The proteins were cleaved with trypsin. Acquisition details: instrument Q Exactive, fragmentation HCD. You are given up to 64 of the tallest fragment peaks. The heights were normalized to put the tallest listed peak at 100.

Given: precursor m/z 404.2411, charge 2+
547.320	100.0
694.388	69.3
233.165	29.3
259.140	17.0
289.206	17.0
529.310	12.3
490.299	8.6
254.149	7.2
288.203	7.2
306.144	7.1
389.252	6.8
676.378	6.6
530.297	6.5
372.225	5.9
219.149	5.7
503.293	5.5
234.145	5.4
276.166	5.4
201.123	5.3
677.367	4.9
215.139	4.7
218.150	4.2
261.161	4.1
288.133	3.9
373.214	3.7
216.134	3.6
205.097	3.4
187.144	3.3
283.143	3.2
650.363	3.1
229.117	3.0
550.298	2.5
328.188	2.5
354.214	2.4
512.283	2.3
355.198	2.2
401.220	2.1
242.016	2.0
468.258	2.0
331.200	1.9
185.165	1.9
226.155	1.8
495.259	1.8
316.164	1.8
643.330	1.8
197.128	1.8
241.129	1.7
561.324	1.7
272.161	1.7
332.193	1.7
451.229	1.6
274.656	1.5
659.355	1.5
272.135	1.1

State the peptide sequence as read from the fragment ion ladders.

A neutral mass of 806.468 Da follows from the precursor at m/z 404.2411 with charge 2+.

With water plus a proton (19.018) as the starting point, the y ladder from the C-terminus reads:
y2 276.166: +257.148 = possibly E + K, or R + T
y3 389.252: +113.086 = L/I
y4 490.299: +101.047 = T
y5 547.320: +57.021 = G
y6 694.388: +147.068 = F
End of the y ladder to MH+: 113.09 = L/I

Combined: LFGTL[257.148]. These steps give only the mass of each gap. Leu and Ile weigh the same, so both are written L.

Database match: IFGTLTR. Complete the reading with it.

257.148: TR, 257.149 by calculation
Whole peptide: calculated 806.465 Da, measured 806.468.

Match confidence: 0.99
Fragment ions: {"187.144": "int TL-CO", "197.128": "int TL-H2O", "205.097": "int FG", "215.139": "int TL", "233.165": "a2", "254.149": "int GTL-H2O", "259.140": "y2-NH3", "261.161": "b2", "272.161": "int GTL", "276.166": "y2", "288.133": "int FGT-H2O", "306.144": "int FGT", "372.225": "y3-NH3", "389.252": "y3", "401.220": "b4-H2O", "490.299": "y4", "529.310": "y5-H2O", "530.297": "y5-NH3", "547.320": "y5", "676.378": "y6-H2O", "677.367": "y6-NH3", "694.388": "y6"}